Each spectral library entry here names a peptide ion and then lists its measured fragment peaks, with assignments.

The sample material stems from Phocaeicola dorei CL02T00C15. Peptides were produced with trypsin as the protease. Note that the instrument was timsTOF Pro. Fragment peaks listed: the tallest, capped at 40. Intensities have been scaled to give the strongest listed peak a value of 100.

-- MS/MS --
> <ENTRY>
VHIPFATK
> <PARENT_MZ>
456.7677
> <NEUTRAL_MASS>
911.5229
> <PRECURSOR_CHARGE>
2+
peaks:
223.158 : 7; 229.156 : 6; 237.136 : 17 <b(2)>; 245.125 : 9; 319.198 : 6 <y(3)>; 327.147 : 5; 340.123 : 7; 350.216 : 18 <b(3)>; 359.168 : 15; 373.217 : 6
407.233 : 23 <y(7)++>; 407.255 : 7; 417.210 : 7 <int PFAT>; 437.216 : 5; 449.221 : 7; 466.262 : 10 <y(4)>; 472.251 : 16; 473.246 : 6; 495.277 : 6; 515.290 : 7
545.309 : 9 <y(5)-H2O>; 552.239 : 11; 563.320 : 100 <y(5)>; 573.314 : 5; 573.330 : 6; 586.328 : 5; 611.282 : 5; 612.283 : 20; 630.311 : 7; 658.382 : 7 <y(6)-H2O>
676.403 : 57 <y(6)>; 678.403 : 7; 683.344 : 32; 686.391 : 7; 687.401 : 7; 710.369 : 6; 742.348 : 6; 766.383 : 6; 813.455 : 8 <y(7)>; 814.460 : 12
Reliability: confident

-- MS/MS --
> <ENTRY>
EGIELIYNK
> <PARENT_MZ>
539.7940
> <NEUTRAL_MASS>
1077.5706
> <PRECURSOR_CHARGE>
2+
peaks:
254.149 : 14; 261.155 : 17 <y(2)>; 313.157 : 11; 376.182 : 11; 379.199 : 12; 383.193 : 16; 407.196 : 14 <y(3)-NH3>; 411.188 : 41 <b(4)-H2O>; 424.218 : 100 <y(3)>; 429.202 : 16 <b(4)>
429.715 : 11; 474.261 : 11; 475.247 : 10; 476.259 : 17; 504.274 : 12; 521.753 : 10; 525.278 : 17; 528.276 : 13; 537.305 : 80 <y(4)>; 553.322 : 10
556.282 : 10; 592.279 : 11; 604.297 : 25; 650.388 : 84 <y(5)>; 671.352 : 42; 704.359 : 22; 705.357 : 40; 723.395 : 19; 723.407 : 16; 752.402 : 16
752.418 : 20; 752.438 : 11; 761.423 : 10 <y(6)-H2O>; 762.418 : 24; 779.432 : 63 <y(6)>; 851.432 : 21; 852.414 : 49; 867.478 : 15; 868.509 : 11; 892.515 : 14 <y(7)>
Reliability: confident

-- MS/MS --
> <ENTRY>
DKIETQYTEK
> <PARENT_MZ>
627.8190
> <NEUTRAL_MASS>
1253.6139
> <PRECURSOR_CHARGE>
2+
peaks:
226.118 : 11 <b(2)-H2O>; 243.136 : 6 <int IE>; 244.132 : 29 <b(2)>; 270.183 : 6; 276.156 : 5 <y(2)>; 322.182 : 4; 329.219 : 6 <a(3)>; 339.204 : 14 <b(3)-H2O>; 340.194 : 7; 357.213 : 23 <b(3)>
377.203 : 13 <y(3)>; 400.226 : 5; 486.259 : 15 <b(4)>; 490.240 : 5 <b(8)++>; 522.217 : 5 <int ETQY>; 540.274 : 17 <y(4)>; 541.252 : 7; 561.802 : 10; 570.292 : 12 <y(9)++>; 570.801 : 23
575.295 : 8; 575.786 : 5; 587.297 : 5 <b(5)>; 587.312 : 7; 618.807 : 33 <parent-H2O++>; 619.310 : 34 <parent-NH3++>; 619.629 : 4; 620.323 : 12; 624.263 : 4; 651.294 : 4 <y(5)-NH3>
668.321 : 5 <y(5)>; 734.306 : 7; 769.372 : 38 <y(6)>; 861.405 : 4 <b(7)-NH3>; 878.437 : 5 <b(7)>; 880.405 : 5 <y(7)-H2O>; 898.410 : 100 <y(7)>; 961.461 : 4 <b(8)-H2O>; 979.676 : 5; 1011.497 : 52 <y(8)>
Reliability: confident

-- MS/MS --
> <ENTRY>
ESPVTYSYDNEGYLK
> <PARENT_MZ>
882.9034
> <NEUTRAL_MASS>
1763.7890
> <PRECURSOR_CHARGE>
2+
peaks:
296.125 : 8 <b(3)-H2O>; 298.174 : 5 <int PVT>; 367.196 : 7; 385.208 : 12 <a(4)>; 395.192 : 8 <b(4)-H2O>; 413.205 : 12 <b(4)>; 469.226 : 5; 478.230 : 12; 480.283 : 10 <y(4)>; 496.240 : 33 <b(5)-H2O>
514.250 : 14 <b(5)>; 548.261 : 5; 641.292 : 19; 649.324 : 7 <a(6)>; 659.303 : 22 <b(6)-H2O>; 676.806 : 7 <y(11)++>; 677.317 : 7 <b(6)>; 723.382 : 7; 746.337 : 8 <b(7)-H2O>; 748.357 : 4
750.863 : 4; 764.351 : 8 <b(7)>; 765.863 : 6 <y(13)-H2O++>; 766.363 : 8 <y(13)-NH3++>; 774.864 : 90 <y(13)++>; 775.366 : 100 <y(13)++ M+1>; 778.336 : 5; 791.393 : 5; 809.354 : 4; 819.388 : 5
826.373 : 4; 838.392 : 9 <y(7)>; 873.896 : 15 <parent-H2O++>; 874.919 : 9; 927.425 : 4 <b(8)>; 1001.459 : 10 <y(8)>; 1002.452 : 12; 1003.468 : 4; 1088.489 : 26 <y(9)>; 1252.560 : 7
Reliability: confident

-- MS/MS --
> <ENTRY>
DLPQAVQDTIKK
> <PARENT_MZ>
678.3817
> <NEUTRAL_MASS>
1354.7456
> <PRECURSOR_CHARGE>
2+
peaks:
226.116 : 2 <int PQ>; 229.116 : 2 <b(2)>; 297.157 : 4 <int PQA>; 396.226 : 3 <int PQAV>; 454.234 : 3 <b(4)>; 462.752 : 2; 489.311 : 1; 489.338 : 3 <y(4)>; 500.780 : 1; 507.278 : 2 <y(9)-NH3++>
507.787 : 2; 516.300 : 2; 524.279 : 2 <int PQAVQ>; 525.267 : 5 <b(5)>; 546.808 : 4; 547.308 : 5; 555.322 : 3 <y(10)-H2O++>; 555.814 : 5 <y(10)-NH3++>; 564.325 : 100 <y(10)++>; 604.360 : 4 <y(5)>
605.375 : 2; 610.323 : 1; 620.865 : 6 <y(11)++>; 624.336 : 2 <b(6)>; 625.858 : 2; 639.319 : 2; 651.120 : 2; 669.376 : 3 <parent-H2O++>; 669.859 : 5 <parent-NH3++>; 670.387 : 2
684.344 : 2; 732.422 : 10 <y(6)>; 831.493 : 9 <y(7)>; 835.421 : 2; 853.443 : 3; 902.530 : 15 <y(8)>; 1013.565 : 1 <y(9)-NH3>; 1030.588 : 4 <y(9)>; 1127.635 : 4 <y(10)>; 1128.638 : 4 <y(10) M+1>
Reliability: confident

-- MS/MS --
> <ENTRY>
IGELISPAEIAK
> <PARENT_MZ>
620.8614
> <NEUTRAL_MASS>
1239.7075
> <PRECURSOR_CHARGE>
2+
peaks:
227.177 : 2 <int LI>; 243.134 : 5 <int EL>; 272.165 : 3 <a(3)>; 298.140 : 3 <int PAE>; 300.156 : 43 <b(3)>; 331.234 : 2 <y(3)>; 368.221 : 5; 369.177 : 3; 385.173 : 7 <int SPAE>; 385.247 : 18 <a(4)>
411.190 : 3; 411.202 : 3; 411.222 : 4 <int PAEI>; 413.241 : 38 <b(4)>; 460.273 : 3 <y(4)>; 481.303 : 7; 482.264 : 5 <int PAEIA>; 483.258 : 3; 498.257 : 11; 498.330 : 11 <a(5)>
500.271 : 9; 508.310 : 3 <b(5)-H2O>; 526.324 : 18 <b(5)>; 531.316 : 3 <y(5)>; 569.290 : 6; 611.345 : 5 <y(6)-NH3>; 611.853 : 9 <parent-H2O++>; 612.366 : 3; 614.357 : 4; 628.365 : 40 <y(6)>
638.352 : 4; 669.391 : 7; 715.400 : 100 <y(7)>; 725.408 : 2; 828.482 : 54 <y(8)>; 910.494 : 3 <b(9)>; 941.563 : 15 <y(9)>; 1052.605 : 3 <y(10)-H2O>; 1070.612 : 6 <y(10)>; 1127.627 : 13 <y(11)>
Reliability: confident